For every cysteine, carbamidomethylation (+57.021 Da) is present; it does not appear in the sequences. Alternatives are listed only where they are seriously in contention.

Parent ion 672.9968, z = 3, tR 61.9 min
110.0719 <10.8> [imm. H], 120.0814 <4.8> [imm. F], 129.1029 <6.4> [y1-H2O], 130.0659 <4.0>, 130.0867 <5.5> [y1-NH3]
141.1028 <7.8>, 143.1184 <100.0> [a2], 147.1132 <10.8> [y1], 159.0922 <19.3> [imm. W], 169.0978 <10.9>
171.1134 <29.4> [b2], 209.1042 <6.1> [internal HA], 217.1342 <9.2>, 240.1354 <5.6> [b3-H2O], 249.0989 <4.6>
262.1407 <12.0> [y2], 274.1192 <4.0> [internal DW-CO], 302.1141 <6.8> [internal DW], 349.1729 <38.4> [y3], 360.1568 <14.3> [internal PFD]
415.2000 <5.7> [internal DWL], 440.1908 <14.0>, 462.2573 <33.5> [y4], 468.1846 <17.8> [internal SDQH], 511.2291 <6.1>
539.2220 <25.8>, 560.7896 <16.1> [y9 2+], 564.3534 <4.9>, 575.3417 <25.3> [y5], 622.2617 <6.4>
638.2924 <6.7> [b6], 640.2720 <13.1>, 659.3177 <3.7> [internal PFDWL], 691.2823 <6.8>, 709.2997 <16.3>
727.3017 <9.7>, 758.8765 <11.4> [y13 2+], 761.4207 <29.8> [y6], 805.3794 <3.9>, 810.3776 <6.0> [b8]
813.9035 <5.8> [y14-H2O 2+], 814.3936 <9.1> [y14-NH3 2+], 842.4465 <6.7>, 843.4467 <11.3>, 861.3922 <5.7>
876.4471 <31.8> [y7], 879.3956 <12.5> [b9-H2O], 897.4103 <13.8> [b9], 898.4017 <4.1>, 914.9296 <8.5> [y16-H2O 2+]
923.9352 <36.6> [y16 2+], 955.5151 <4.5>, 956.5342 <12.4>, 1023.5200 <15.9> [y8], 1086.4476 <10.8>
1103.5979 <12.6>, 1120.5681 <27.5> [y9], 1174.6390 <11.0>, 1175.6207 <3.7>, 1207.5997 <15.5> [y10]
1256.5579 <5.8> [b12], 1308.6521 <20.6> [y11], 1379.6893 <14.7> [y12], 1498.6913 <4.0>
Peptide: AVSDQHATSPFDWLLSDK
Assignment confidence: 99%
PTMs: none; Error: +4.8 ppm; Backbone bonds with an ion: 14 of 17; Source protein: BMP/retinoic acid-inducible neural-specific protein 3 (BRINP3, Q76B58); Protein's organism: Homo sapiens; Precursor neutral mass: 2015.969 Da; Order taken from the database: A1-V2, S3-Q5

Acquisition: The sample was sourced from Homo sapiens. How were the ions fragmented? By HCD.